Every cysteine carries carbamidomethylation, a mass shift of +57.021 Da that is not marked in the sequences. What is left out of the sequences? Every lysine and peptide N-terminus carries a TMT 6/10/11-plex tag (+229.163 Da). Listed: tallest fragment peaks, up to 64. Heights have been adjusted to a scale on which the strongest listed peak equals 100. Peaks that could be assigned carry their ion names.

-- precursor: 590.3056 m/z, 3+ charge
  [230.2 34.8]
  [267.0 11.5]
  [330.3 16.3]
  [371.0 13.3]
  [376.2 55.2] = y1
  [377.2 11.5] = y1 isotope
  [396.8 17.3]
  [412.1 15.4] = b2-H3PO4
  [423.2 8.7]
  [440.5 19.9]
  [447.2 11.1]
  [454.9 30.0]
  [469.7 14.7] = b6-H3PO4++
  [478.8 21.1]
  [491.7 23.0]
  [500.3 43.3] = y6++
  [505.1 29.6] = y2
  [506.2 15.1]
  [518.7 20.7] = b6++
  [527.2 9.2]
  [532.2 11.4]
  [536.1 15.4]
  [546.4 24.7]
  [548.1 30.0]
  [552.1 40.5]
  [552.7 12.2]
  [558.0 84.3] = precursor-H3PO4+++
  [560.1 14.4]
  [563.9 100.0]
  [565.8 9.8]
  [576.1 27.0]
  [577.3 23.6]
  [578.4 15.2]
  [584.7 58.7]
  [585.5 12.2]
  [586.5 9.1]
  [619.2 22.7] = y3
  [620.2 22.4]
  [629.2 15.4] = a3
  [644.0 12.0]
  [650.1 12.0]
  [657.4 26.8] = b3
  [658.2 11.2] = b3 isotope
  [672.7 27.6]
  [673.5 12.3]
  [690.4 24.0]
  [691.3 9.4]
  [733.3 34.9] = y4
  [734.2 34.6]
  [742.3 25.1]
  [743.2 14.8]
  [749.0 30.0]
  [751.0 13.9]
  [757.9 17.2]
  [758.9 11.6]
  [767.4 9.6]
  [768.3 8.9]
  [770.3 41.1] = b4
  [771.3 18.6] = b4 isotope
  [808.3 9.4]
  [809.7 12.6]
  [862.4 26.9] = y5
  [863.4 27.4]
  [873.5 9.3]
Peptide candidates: {"S[+79.9663]LFIHENNEK": "confident"}
PTMs: phosphorylation on S1
Molecular formula: C70[13C]8H124N17[15N]2O25P
Monoisotopic mass: 1767.8962 Da
Backbone bonds with an ion: 7 of 9
Protein match: SMC5-SMC6 complex localization factor protein 2 (SLF2, Q8IX21)
Measured neutral mass: 1767.895 Da
Residues the ladder does not order: S1-F3

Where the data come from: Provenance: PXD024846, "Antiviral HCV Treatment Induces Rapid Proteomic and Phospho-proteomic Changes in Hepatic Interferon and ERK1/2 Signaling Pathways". Species of origin: Homo sapiens. Sample details: material: liver biopsy; clinical group: chronic hepatitis C virus infection; treatment: before and after direct-acting antiviral therapy mixed in TMT plex. Tandem mass spectra were obtained on Orbitrap Fusion. Low-resolution MS/MS; allow 0.5 m/z on fragment masses.